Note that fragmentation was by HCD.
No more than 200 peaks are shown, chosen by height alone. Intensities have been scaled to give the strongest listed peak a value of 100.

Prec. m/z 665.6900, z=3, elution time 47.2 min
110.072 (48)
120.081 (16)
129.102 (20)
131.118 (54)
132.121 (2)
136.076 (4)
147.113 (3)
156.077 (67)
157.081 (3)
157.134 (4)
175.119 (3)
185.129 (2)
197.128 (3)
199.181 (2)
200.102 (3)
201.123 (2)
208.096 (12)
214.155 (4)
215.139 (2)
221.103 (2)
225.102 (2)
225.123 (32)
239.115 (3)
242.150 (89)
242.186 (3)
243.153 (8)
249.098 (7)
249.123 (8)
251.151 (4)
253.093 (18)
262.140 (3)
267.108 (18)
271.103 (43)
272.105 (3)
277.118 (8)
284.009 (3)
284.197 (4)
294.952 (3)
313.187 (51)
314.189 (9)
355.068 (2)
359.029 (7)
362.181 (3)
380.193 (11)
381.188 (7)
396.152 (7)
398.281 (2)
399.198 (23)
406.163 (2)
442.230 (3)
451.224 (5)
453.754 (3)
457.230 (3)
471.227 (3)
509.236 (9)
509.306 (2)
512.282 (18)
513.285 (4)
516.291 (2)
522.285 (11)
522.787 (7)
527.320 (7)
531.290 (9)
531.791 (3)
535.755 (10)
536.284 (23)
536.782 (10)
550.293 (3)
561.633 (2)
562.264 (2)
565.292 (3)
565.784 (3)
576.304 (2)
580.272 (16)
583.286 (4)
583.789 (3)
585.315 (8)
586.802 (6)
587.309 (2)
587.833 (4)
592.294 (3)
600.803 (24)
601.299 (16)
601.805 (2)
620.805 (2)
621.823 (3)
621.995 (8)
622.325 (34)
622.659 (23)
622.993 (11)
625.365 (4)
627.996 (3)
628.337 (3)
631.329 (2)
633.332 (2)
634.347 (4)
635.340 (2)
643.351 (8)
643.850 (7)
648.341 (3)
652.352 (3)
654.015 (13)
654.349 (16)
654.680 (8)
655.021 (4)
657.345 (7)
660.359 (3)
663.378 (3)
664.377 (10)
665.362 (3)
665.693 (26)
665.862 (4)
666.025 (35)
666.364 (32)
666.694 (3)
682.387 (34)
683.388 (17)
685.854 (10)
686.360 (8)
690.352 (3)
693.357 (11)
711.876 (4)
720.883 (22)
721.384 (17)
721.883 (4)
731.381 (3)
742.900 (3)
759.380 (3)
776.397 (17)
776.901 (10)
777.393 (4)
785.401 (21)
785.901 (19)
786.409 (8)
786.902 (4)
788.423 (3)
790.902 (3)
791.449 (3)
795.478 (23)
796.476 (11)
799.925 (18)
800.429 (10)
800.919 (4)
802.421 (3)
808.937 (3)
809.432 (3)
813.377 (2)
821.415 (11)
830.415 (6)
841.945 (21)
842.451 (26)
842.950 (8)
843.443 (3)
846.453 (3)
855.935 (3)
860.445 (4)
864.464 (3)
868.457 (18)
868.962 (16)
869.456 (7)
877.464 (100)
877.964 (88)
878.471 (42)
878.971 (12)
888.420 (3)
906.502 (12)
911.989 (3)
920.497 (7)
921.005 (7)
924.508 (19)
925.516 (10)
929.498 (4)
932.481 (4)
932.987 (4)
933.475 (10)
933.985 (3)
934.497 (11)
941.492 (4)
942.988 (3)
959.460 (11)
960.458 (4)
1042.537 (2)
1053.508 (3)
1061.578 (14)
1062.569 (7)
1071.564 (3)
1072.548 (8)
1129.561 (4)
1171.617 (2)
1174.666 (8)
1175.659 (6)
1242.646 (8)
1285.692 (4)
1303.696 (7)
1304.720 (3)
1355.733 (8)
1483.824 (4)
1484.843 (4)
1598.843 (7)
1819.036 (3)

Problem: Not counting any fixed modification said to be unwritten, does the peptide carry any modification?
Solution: No, none to report.

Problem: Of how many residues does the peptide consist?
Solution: A total of 17 residues.

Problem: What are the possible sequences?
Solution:
- LQAIEHELHELGLLKDH: very strong

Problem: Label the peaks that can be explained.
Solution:
877.464  y15++
242.150  b2+
877.964  y15++ isotope
156.077  y1+
313.187  b3+
110.072  immonium H
271.103  y2+
878.471  y15++ 2nd isotope
666.025  prec+++ isotope
682.387  y6+
225.123  b2-NH3+
666.364  prec+++ 2nd isotope
665.693  prec+++
842.451  y14++ isotope
600.803  b10++
399.198  y3+
795.478  y7+
536.284  b9++
720.883  y12++
841.945  y14++
785.401  y13++
785.901  y13++ isotope
924.508  y8+
512.282  y4+
253.093  y2-H2O+
868.457  y15-H2O++
267.108  int. EH
776.397  y13-H2O++
683.388  y6+ isotope
721.384  y12++ isotope
601.299  b10++ isotope
868.962  y15-H2O++ isotope
1061.578  y9+
906.502  y8-H2O+
878.971  y15++ 3rd isotope
821.415  b7+
796.476  y7+ isotope
934.497  b8+
522.285  y9-H2O++
380.193  int. IEH
776.901  y13-H2O++ isotope
536.782  b9++ isotope
685.854  b12++
925.516  y8+ isotope
531.290  y9++
314.189  b3+ isotope
509.236  int. IEHE
1174.666  y10+
786.409  y13++ 2nd isotope
243.153  b2+ isotope
585.315  y15+++
686.360  b12++ isotope
842.950  y14++ 2nd isotope
643.351  y11-H2O++
920.497  b16++
869.456  y15-H2O++ 2nd isotope
249.098  int. EH-H2O
381.188  y3-H2O+
522.787  y9-H2O++ isotope
643.850  y11-H2O++ isotope
921.005  b16++ isotope
1303.696  y11+
657.345  b11++
396.152  int. EHE
1175.659  y10+ isotope
157.134  int. AI-CO
251.151  int. LH
932.987  y16-H2O++ isotope
721.883  y12++ 2nd isotope
932.481  y16-H2O++
625.365  y5+
513.285  y4+ isotope
711.876  y12-H2O++
941.492  y16++
214.155  a2+
1285.692  y11-H2O+
284.197  int. LGL
587.833  y10++
592.294  b10-NH3++
666.694  prec+++ 3rd isotope
242.186  int. LK
200.102  y3++
648.341  b11-H2O++
442.230  int. QAIE
157.081  y1+ isotope
362.181  int. IEH-H2O
531.791  y9++ isotope
239.115  int. EH-CO
911.989  b16-NH3++
652.352  y11++
627.996  y16+++
272.105  y2+ isotope
1071.564  b9+
453.754  y8-H2O++
561.633  y14+++
601.805  b10++ 2nd isotope
185.129  int. AI